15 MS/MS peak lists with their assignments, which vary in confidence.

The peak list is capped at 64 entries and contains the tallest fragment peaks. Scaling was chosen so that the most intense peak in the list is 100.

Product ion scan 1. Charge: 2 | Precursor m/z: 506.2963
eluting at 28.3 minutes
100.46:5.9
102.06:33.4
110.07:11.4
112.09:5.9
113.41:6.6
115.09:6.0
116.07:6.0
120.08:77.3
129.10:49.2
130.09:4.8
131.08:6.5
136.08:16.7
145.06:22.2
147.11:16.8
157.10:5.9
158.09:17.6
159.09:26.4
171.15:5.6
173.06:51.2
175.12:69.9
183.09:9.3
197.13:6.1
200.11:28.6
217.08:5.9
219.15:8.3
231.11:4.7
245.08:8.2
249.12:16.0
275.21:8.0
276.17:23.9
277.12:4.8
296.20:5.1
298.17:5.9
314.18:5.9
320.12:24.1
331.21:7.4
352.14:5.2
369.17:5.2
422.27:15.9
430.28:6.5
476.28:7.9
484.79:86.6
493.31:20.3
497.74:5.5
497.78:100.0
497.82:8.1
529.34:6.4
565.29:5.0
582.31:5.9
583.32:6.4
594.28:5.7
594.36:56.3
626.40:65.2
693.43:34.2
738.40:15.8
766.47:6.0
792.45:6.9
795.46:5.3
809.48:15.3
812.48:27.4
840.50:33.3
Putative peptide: (carb)-RWPVVGVR
P(correct): 0.90
Modified residues: carbamylation on the N-terminus
Mass error: +0.7 ppm
Backbone bonds with an ion: 7 of 7
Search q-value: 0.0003
Observed mass: 1010.578 Da
Peak labels: 175.12 y(1) +R, 331.21 y(3) +GV, 430.28 y(4) +V, 529.34 y(5) +V, 626.40 y(6) +P, 812.48 y(7) +W, 200.11 b(1) +(carb)-R, 582.31 b(4) +WPV, 738.40 b(6) +VG, 158.09 y(1)-NH3, 314.18 y(3)-NH3, 369.17 b(2)-NH3, 565.29 b(4)-NH3, 497.78 precursor-NH3²⁺, 296.20 int. PVV, 112.09 immonium R-NH3, 159.09 immonium W

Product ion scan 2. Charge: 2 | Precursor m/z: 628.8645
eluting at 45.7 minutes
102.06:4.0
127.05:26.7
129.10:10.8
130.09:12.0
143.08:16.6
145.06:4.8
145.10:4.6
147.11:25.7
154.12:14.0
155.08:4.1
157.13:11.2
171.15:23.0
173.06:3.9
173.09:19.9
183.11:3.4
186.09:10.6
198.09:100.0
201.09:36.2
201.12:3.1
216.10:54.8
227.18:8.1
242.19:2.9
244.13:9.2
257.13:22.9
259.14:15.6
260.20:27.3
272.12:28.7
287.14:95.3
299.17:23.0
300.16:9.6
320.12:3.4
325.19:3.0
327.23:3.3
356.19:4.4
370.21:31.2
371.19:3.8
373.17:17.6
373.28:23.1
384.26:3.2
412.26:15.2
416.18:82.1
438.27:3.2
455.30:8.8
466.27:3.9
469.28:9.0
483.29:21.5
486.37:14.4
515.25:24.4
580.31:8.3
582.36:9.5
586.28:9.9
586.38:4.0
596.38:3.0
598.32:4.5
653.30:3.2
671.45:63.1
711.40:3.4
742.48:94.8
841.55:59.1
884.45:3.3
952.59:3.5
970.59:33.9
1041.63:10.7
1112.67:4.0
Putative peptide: (carb)-TAAEVAGQLIIK
P(correct): 0.90
Modified residues: carbamylation on the N-terminus
Mass error: +0.7 ppm
Backbone bonds with an ion: 10 of 11
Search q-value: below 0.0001
Observed mass: 1255.714 Da
Peak labels: 147.11 y(1) +K, 260.20 y(2) +I, 373.28 y(3) +I, 486.37 y(4) +L, 671.45 y(6) +GQ, 742.48 y(7) +A, 841.55 y(8) +V, 970.59 y(9) +E, 1041.63 y(10) +A, 1112.67 y(11) +A, 145.06 b(1) +(carb)-T, 216.10 b(2) +A, 287.14 b(3) +A, 416.18 b(4) +E, 515.25 b(5) +V, 586.28 b(6) +A, 884.45 b(9) +GQL, 129.10 y(1)-H2O, 130.09 y(1)-NH3, 242.19 y(2)-H2O, 952.59 y(9)-H2O, 198.09 b(2)-H2O, 259.14 a(3), 143.08 int. AA, 173.09 int. AE-CO, 186.09 int. GQ, 201.09 int. AE, 227.18 int. LI, 257.13 int. AGQ, 272.12 int. AAE, 299.17 int. GQL, 300.16 int. AEV, 356.19 int. VAGQ, 370.21 int. AGQL, 371.19 int. AAEV, 412.26 int. GQLI, 102.06 immonium E

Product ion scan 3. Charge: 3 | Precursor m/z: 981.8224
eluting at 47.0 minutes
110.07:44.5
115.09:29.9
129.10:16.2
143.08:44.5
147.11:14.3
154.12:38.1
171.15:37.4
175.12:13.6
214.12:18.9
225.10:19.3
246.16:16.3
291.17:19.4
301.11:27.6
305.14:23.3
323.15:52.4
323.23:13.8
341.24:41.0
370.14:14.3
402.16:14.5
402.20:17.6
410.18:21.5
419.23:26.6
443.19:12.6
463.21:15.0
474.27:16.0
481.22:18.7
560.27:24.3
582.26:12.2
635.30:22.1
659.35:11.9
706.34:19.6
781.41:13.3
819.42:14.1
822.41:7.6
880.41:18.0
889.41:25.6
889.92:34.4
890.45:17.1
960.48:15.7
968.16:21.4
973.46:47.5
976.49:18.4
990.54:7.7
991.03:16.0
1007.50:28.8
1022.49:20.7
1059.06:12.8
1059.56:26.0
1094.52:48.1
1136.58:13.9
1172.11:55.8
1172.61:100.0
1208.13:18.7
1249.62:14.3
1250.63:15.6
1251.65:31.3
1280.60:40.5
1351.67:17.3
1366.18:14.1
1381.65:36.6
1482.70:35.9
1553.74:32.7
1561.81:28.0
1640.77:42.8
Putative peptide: (carb)-VANDSAPEHALRPGFLSTFALATDQGSK
P(correct): 0.35
Observed mass: 2942.445 Da
Peak labels: 147.11 y(1) +K, 291.17 y(3) +GS, 419.23 y(4) +Q, 635.30 y(6) +TD, 706.34 y(7) +A, 819.42 y(8) +L, 990.54 y(19)²⁺, 1059.06 y(20)²⁺ +H, 1172.11 y(22)²⁺ +PE, 143.08 b(1) +(carb)-V, 214.12 b(2) +A, 443.19 b(4) +ND, 129.10 y(1)-H2O, 402.20 y(4)-NH3, 115.09 a(1), 301.11 int. AND, 402.16 int. TDQG, 110.07 immonium H, 991.03 y(19)²⁺ 13C, 1059.56 y(20)²⁺ 13C, 1172.61 y(22)²⁺ 13C

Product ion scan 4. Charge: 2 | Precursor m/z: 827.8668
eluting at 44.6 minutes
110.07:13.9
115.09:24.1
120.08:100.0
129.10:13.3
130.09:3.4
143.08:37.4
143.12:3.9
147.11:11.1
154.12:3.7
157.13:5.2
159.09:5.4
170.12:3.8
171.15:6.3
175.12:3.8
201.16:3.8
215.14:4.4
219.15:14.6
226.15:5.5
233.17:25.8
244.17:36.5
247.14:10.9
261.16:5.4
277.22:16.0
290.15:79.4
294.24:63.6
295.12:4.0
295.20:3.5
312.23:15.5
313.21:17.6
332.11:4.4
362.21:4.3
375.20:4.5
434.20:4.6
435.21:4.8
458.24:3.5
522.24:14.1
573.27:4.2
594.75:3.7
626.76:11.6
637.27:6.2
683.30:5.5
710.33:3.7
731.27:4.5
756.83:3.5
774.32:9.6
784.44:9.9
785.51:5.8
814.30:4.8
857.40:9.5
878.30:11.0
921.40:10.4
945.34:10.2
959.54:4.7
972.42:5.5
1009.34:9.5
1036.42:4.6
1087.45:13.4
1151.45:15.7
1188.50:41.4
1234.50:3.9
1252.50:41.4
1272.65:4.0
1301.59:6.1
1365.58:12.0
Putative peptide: (carb)-VFITDDFHDM(ox)MPK
P(correct): 0.80
Observed mass: 1653.719 Da
Peak labels: 147.11 y(1) +K, 244.17 y(2) +P, 375.20 y(3) +M, 522.24 y(4) +M(ox), 637.27 y(5) +D, 774.32 y(6) +H, 921.40 y(7) +F, 1036.42 y(8) +D, 1151.45 y(9) +D, 1252.50 y(10) +T, 626.76 y(10)²⁺, 1365.58 y(11) +I, 683.30 y(11)²⁺, 756.83 y(12)²⁺ +F, 143.08 b(1) +(carb)-V, 290.15 b(2) +F, 129.10 y(1)-H2O, 130.09 y(1)-NH3, 226.15 y(2)-H2O, 458.24 y(4)-CH4SO, 573.27 y(5)-CH4SO, 710.33 y(6)-CH4SO, 857.40 y(7)-CH4SO, 972.42 y(8)-CH4SO, 1087.45 y(9)-CH4SO, 1188.50 y(10)-CH4SO, 1234.50 y(10)-H2O, 594.75 y(10)-CH4SO²⁺, 1301.59 y(11)-CH4SO, 115.09 a(1), 215.14 int. IT, 233.17 int. FI-CO, 261.16 int. FI, 332.11 int. TDD, 362.21 int. FIT, 110.07 immonium H, 120.08 immonium F

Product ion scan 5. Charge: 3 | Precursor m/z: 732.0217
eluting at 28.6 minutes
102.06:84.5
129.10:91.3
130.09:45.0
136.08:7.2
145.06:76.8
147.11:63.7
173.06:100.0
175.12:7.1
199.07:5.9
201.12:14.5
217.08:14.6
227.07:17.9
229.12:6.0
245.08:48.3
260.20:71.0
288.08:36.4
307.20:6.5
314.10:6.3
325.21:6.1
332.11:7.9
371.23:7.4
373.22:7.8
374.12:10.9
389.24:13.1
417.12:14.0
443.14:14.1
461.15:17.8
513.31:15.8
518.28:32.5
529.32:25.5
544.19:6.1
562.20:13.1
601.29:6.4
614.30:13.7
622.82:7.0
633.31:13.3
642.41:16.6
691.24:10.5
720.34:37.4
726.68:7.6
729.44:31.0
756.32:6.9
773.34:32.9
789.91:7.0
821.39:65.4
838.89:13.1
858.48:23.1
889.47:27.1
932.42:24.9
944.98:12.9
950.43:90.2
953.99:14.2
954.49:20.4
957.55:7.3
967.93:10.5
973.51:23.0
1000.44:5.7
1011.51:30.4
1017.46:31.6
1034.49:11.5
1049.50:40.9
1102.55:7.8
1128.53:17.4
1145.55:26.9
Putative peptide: (carb)-EDESIRPFKVETSDEEIK
P(correct): 0.90
Modified residues: carbamylation on the N-terminus
Mass error: -0.2 ppm
Backbone bonds with an ion: 14 of 17
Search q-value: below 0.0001
Observed mass: 2193.043 Da
Peak labels: 147.11 y(1) +K, 260.20 y(2) +I, 389.24 y(3) +E, 518.28 y(4) +E, 633.31 y(5) +D, 720.34 y(6) +S, 821.39 y(7) +T, 950.43 y(8) +E, 1049.50 y(9) +V, 889.47 y(15)²⁺, 953.99 y(16)²⁺ +E, 1011.51 y(17)²⁺ +D, 173.06 b(1) +(carb)-E, 288.08 b(2) +D, 417.12 b(3) +E, 773.34 b(6) +SIR, 1017.46 b(8) +PF, 1145.55 b(9) +K, 622.82 b(10)²⁺ +V, 838.89 b(14)²⁺, 967.93 b(16)²⁺ +EE, 129.10 y(1)-H2O, 130.09 y(1)-NH3, 371.23 y(3)-H2O, 932.42 y(8)-H2O, 944.98 y(16)-H2O²⁺, 756.32 b(6)-NH3, 1000.44 b(8)-NH3, 1128.53 b(9)-NH3, 614.30 b(10)-NH3²⁺, 145.06 a(1), 199.07 int. ES-H2O, 201.12 int. SI, 217.08 int. ES, 227.07 int. DE-H2O, 229.12 int. VE, 245.08 int. DE, 314.10 int. DES-H2O, 332.11 int. DES, 373.22 int. PFK, 374.12 int. DEE, 461.15 int. SDEE, 529.32 int. RPFK, 102.06 immonium E, 954.49 y(16)²⁺ 13C

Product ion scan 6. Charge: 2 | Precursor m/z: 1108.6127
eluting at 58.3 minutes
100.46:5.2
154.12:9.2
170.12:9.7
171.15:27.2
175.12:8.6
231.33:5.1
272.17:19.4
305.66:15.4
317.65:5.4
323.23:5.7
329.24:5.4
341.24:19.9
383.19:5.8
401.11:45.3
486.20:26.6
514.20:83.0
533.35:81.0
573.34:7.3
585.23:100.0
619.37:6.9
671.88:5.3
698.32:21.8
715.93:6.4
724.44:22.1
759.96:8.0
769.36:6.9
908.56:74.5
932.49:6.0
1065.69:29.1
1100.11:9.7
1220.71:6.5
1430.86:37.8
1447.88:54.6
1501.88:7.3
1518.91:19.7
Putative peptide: C(pyrocam)AADLALAPLGDAQLVLLRPR
P(correct): 0.35
Observed mass: 2215.211 Da
Peak labels: 175.12 y(1) +R, 272.17 y(2) +P, 1065.69 y(9), 619.37 y(11)²⁺ +GD, 1447.88 y(13) +PL, 724.44 y(13)²⁺, 1518.91 y(14) +A, 759.96 y(14)²⁺, 908.56 y(17)²⁺ +LAL, 401.11 b(4), 514.20 b(5) +L, 585.23 b(6) +A, 698.32 b(7) +L, 769.36 b(8) +A, 1220.71 y(11)-NH3, 1430.86 y(13)-NH3, 715.93 y(13)-NH3²⁺, 1501.88 y(14)-NH3, 486.20 a(5), 1100.11 precursor-NH3²⁺, 383.19 int. PLGD

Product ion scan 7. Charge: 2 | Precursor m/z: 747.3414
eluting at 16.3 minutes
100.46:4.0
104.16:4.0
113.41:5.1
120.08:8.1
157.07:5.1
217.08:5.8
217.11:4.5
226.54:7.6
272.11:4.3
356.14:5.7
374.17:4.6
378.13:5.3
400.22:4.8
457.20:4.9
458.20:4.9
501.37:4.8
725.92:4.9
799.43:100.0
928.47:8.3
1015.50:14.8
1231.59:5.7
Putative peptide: FDDTSEPPTETVR
P(correct): 0.90
Modified residues: none
Mass error: +0.1 ppm
Backbone bonds with an ion: 5 of 12
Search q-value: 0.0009
Observed mass: 1492.668 Da
Peak labels: 799.43 y(7), 400.22 y(7)²⁺, 928.47 y(8) +E, 1015.50 y(9) +S, 1231.59 y(11) +DT, 378.13 b(3) +FDD, 217.08 int. DT, 120.08 immonium F

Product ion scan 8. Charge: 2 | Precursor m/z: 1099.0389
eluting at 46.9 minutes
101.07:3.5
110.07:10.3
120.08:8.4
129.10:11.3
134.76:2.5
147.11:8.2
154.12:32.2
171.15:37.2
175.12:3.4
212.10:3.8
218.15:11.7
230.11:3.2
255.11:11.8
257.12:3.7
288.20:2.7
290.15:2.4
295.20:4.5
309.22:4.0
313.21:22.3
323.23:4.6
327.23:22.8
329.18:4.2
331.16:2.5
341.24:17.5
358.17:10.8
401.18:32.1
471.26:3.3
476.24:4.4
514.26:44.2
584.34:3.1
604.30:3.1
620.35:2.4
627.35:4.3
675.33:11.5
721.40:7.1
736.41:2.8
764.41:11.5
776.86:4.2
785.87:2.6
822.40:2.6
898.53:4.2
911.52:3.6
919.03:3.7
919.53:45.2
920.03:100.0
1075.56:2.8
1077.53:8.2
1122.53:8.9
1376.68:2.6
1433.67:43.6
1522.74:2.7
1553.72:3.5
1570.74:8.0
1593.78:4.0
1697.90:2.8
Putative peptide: (carb)-TQQLLHPVDWNFAQEEAK
P(correct): 0.90
Modified residues: carbamylation on the N-terminus
Mass error: +1.5 ppm
Backbone bonds with an ion: 11 of 17
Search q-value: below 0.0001
Observed mass: 2196.063 Da
Peak labels: 147.11 y(1) +K, 218.15 y(2) +A, 476.24 y(4) +EE, 604.30 y(5) +Q, 675.33 y(6) +A, 822.40 y(7) +F, 1122.53 y(9) +WN, 1433.67 y(12) +PVD, 1570.74 y(13) +H, 785.87 y(13)²⁺, 401.18 b(3) +(carb)-TQQ, 514.26 b(4) +L, 627.35 b(5) +L, 764.41 b(6) +H, 1075.56 b(9) +PVD, 1522.74 b(12) +WNF, 1593.78 b(13) +A, 129.10 y(1)-H2O, 329.18 y(3)-H2O, 1553.72 y(13)-NH3, 776.86 y(13)-H2O²⁺, 255.11 b(2)-H2O, 736.41 a(6), 101.07 immonium Q, 110.07 immonium H, 120.08 immonium F

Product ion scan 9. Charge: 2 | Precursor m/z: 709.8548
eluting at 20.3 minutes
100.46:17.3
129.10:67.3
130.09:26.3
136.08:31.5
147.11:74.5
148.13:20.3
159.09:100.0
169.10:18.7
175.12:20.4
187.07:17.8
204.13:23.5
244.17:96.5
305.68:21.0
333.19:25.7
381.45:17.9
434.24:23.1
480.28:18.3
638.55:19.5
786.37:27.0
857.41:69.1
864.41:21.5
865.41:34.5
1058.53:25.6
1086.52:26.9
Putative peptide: (carb)-TRNEELAQTWK
P(correct): 0.75
Observed mass: 1417.695 Da
Peak labels: 147.11 y(1) +K, 333.19 y(2) +W, 434.24 y(3) +T, 786.37 b(6), 857.41 b(7) +A, 1086.52 b(9) +QT, 129.10 y(1)-H2O, 130.09 y(1)-NH3, 159.09 immonium W

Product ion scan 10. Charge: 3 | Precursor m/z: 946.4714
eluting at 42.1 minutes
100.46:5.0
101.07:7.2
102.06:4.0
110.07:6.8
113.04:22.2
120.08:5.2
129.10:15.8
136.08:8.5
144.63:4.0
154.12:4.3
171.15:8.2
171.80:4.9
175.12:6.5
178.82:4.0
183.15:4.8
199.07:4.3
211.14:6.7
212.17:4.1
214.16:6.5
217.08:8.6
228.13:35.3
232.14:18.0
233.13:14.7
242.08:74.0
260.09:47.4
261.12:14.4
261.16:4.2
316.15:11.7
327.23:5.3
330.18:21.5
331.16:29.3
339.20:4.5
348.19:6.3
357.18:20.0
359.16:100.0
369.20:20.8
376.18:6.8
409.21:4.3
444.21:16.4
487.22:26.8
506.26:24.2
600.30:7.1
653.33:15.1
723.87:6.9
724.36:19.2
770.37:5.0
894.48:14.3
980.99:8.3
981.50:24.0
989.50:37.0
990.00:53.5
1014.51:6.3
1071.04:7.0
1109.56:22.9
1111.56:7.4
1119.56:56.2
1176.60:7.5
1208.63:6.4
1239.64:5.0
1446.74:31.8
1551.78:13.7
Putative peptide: (carb)-SEVQIPYPLSETNQVQSGIAFHHGR
P(correct): 0.90
Modified residues: carbamylation on the N-terminus
Mass error: +1.1 ppm
Backbone bonds with an ion: 17 of 24
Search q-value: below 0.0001
Observed mass: 2836.392 Da
Peak labels: 175.12 y(1) +R, 232.14 y(2) +G, 369.20 y(3) +H, 506.26 y(4) +H, 653.33 y(5) +F, 724.36 y(6) +A, 894.48 y(8) +GI, 981.50 y(9) +S, 1109.56 y(10) +Q, 1208.63 y(11) +V, 1551.78 y(14) +TNQ, 989.50 y(18)²⁺, 1071.04 y(19)²⁺ +Y, 1119.56 y(20)²⁺ +P, 260.09 b(2) +(carb)-SE, 359.16 b(3) +V, 487.22 b(4) +Q, 600.30 b(5) +I, 980.99 y(18)-NH3²⁺, 242.08 b(2)-H2O, 331.16 a(3), 183.15 int. IP-CO, 199.07 int. SE-H2O, 211.14 int. IP, 217.08 int. SE, 228.13 int. VQ, 233.13 int. PY-CO, 261.12 int. PY, 339.20 int. QIP, 357.18 int. EVQ, 101.07 immonium Q, 102.06 immonium E, 110.07 immonium H, 120.08 immonium F, 136.08 immonium Y, 990.00 y(18)²⁺ 13C

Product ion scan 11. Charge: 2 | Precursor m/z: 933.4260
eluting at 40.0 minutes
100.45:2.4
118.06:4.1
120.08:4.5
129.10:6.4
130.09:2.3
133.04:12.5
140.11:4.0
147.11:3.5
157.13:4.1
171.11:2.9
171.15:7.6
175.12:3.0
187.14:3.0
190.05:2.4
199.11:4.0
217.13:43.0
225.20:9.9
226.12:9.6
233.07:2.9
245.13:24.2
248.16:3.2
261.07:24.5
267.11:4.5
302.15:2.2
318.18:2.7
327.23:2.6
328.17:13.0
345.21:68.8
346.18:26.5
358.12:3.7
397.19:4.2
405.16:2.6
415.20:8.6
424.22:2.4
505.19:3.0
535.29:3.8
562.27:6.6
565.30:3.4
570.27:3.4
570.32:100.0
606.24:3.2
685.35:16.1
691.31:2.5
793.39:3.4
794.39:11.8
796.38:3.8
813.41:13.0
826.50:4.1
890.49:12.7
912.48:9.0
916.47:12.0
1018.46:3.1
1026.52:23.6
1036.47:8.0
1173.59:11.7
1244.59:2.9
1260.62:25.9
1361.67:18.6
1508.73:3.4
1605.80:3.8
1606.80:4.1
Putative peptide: (carb)-GC(cam)PFTSFNVQDPQPTK
P(correct): 0.90
Modified residues: carbamylation on the N-terminus and carbamidomethylation on C2
Mass error: -2.1 ppm
Backbone bonds with an ion: 13 of 15
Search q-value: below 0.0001
Observed mass: 1864.837 Da
Peak labels: 147.11 y(1) +K, 248.16 y(2) +T, 345.21 y(3) +P, 570.32 y(5) +PQ, 685.35 y(6) +D, 813.41 y(7) +Q, 912.48 y(8) +V, 1026.52 y(9) +N, 1173.59 y(10) +F, 1260.62 y(11) +S, 1361.67 y(12) +T, 1508.73 y(13) +F, 1605.80 y(14) +P, 261.07 b(2) +(carb)-GC(cam), 358.12 b(3) +P, 505.19 b(4) +F, 606.24 b(5) +T, 129.10 y(1)-H2O, 130.09 y(1)-NH3, 796.38 y(7)-NH3, 794.39 y(14)-H2O²⁺, 233.07 a(2), 171.11 int. PT-CO, 199.11 int. PT, 217.13 int. PF-CO, 226.12 int. PQ, 245.13 int. PF, 328.17 int. PFT-H2O, 346.18 int. PFT, 405.16 int. C(cam)PF, 424.22 int. PQPT, 120.08 immonium F, 133.04 immonium C(cam), 1606.80 y(14) 13C

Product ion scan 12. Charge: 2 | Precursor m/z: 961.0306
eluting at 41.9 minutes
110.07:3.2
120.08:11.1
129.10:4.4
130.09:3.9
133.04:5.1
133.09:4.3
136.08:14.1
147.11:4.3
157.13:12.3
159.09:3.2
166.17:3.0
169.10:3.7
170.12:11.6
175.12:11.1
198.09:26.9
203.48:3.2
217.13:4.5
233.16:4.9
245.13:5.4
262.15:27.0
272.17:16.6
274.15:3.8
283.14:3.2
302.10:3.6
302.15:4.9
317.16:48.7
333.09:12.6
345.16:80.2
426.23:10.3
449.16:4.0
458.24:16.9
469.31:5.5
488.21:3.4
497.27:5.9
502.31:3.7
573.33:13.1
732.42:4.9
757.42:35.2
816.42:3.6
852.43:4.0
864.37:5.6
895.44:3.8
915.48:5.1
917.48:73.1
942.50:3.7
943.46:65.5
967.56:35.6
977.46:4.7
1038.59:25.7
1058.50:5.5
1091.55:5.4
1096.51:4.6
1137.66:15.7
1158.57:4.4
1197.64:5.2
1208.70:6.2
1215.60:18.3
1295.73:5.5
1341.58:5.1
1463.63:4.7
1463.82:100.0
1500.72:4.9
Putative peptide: (carb)-GPFLPASAVAPIPSPSNKK
P(correct): 0.85
Modified residues: carbamylation on the N-terminus
Mass error: -0.1 ppm
Backbone bonds with an ion: 11 of 18
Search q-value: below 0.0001
Observed mass: 1920.047 Da
Peak labels: 147.11 y(1) +K, 573.33 y(5), 757.42 y(7) +PS, 967.56 y(9) +PI, 1038.59 y(10) +A, 1137.66 y(11) +V, 1208.70 y(12) +A, 1295.73 y(13) +S, 1463.82 y(15) +PA, 732.42 y(15)²⁺, 198.09 b(2) +(carb)-GP, 345.16 b(3) +F, 458.24 b(4) +L, 129.10 y(1)-H2O, 130.09 y(1)-NH3, 317.16 a(3), 169.10 int. PA, 217.13 int. PF-CO, 245.13 int. PF, 426.23 int. PASAV, 497.27 int. PASAVA, 120.08 immonium F

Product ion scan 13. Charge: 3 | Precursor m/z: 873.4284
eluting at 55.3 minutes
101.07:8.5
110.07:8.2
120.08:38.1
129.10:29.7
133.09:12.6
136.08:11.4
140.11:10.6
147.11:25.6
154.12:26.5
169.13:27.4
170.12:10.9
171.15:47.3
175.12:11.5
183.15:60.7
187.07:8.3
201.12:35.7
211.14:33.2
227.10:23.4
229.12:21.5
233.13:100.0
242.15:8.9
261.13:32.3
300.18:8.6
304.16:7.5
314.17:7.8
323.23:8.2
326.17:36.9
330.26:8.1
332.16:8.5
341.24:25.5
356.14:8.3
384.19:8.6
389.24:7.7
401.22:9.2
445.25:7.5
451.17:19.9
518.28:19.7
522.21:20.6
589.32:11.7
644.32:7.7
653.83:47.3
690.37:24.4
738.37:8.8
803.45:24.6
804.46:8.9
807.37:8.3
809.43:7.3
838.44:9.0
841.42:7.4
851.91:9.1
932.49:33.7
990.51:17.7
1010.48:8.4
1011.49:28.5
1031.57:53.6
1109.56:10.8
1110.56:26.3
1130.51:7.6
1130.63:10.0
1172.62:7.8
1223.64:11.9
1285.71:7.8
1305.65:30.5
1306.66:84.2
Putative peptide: M(ox)IPASQYFSAGETSVVELTAEELK picked at isotope +2
P(correct): 0.98
Modified residues: oxidation on M1
Backbone bonds with an ion: 11 of 23
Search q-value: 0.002
Observed mass: 2617.263 Da (M+2 peak)
Peak labels: 147.11 y(1) +K, 389.24 y(3) +EL, 518.28 y(4) +E, 589.32 y(5) +A, 690.37 y(6) +T, 803.45 y(7) +L, 932.49 y(8) +E, 1031.57 y(9) +V, 1130.63 y(10) +V, 261.13 b(2) +M(ox)I, 807.37 b(7), 129.10 y(1)-H2O, 233.13 a(2), 384.19 int. PASQ, 101.07 immonium Q, 120.08 immonium F, 136.08 immonium Y

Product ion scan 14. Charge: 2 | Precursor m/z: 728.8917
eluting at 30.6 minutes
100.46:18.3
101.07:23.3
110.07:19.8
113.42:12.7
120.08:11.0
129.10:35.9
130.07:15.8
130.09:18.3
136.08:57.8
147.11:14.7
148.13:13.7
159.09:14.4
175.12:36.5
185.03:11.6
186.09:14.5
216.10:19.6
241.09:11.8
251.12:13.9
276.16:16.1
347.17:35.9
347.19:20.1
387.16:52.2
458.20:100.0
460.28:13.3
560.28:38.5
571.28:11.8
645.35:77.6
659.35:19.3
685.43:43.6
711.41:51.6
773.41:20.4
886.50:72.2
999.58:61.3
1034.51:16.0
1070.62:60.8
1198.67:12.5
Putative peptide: (carb)-SQQALLQGQLAEK
P(correct): 0.90
Modified residues: carbamylation on the N-terminus
Mass error: +0.5 ppm
Backbone bonds with an ion: 10 of 12
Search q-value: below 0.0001
Observed mass: 1455.769 Da
Peak labels: 147.11 y(1) +K, 276.16 y(2) +E, 347.19 y(3) +A, 460.28 y(4) +L, 645.35 y(6) +GQ, 773.41 y(7) +Q, 886.50 y(8) +L, 999.58 y(9) +L, 1070.62 y(10) +A, 1198.67 y(11) +Q, 387.16 b(3) +(carb)-SQQ, 458.20 b(4) +A, 571.28 b(5) +L, 129.10 y(1)-H2O, 130.09 y(1)-NH3, 241.09 b(2)-H2O, 186.09 int. QG, 101.07 immonium Q

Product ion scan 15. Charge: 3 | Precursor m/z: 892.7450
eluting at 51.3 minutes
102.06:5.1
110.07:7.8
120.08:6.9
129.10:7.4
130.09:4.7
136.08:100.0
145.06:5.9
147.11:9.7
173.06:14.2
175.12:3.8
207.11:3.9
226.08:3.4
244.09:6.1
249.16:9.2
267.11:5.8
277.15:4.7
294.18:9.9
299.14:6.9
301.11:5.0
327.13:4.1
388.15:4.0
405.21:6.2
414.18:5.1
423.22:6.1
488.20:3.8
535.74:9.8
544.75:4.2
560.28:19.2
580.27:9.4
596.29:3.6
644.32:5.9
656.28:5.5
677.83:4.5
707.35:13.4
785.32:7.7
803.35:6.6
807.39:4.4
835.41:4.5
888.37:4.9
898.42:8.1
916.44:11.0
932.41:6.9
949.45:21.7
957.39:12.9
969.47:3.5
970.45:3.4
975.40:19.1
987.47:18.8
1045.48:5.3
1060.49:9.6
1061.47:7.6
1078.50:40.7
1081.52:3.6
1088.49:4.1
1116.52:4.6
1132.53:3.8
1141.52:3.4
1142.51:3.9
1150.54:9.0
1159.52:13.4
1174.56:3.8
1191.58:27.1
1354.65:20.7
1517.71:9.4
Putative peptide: (carb)-EAGSQKDESLAYYIENQFHEFK
P(correct): 0.90
Modified residues: carbamylation on the N-terminus
Mass error: -0.3 ppm
Backbone bonds with an ion: 18 of 21
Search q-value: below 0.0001
Observed mass: 2675.213 Da
Peak labels: 147.11 y(1) +K, 294.18 y(2) +F, 423.22 y(3) +E, 560.28 y(4) +H, 707.35 y(5) +F, 835.41 y(6) +Q, 949.45 y(7) +N, 1078.50 y(8) +E, 1191.58 y(9) +I, 596.29 y(9)²⁺, 1354.65 y(10) +Y, 677.83 y(10)²⁺, 1517.71 y(11) +Y, 173.06 b(1) +(carb)-E, 244.09 b(2) +A, 301.11 b(3) +G, 388.15 b(4) +S, 888.37 b(8), 975.40 b(9) +S, 488.20 b(9)²⁺, 1088.49 b(10) +L, 544.75 b(10)²⁺, 1159.52 b(11) +A, 580.27 b(11)²⁺, 129.10 y(1)-H2O, 130.09 y(1)-NH3, 277.15 y(2)-NH3, 405.21 y(3)-H2O, 1060.49 y(8)-H2O, 1061.47 y(8)-NH3, 1174.56 y(9)-NH3, 226.08 b(2)-H2O, 957.39 b(9)-H2O, 535.74 b(10)-H2O²⁺, 1141.52 b(11)-H2O, 145.06 a(1), 267.11 int. HE, 299.14 int. YY-CO, 327.13 int. YY, 414.18 int. FHE, 102.06 immonium E, 110.07 immonium H, 120.08 immonium F, 136.08 immonium Y

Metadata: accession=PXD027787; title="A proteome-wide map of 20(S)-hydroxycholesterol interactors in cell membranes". The sample under study is from Mus musculus. Sample conditions: strain: NIH3T3; material: cell lysate; extract: biotinylated 20(S)-hydroxycholesterol probe pulldown. Proteolysis: trypsin. Precursor fragmentation: HCD.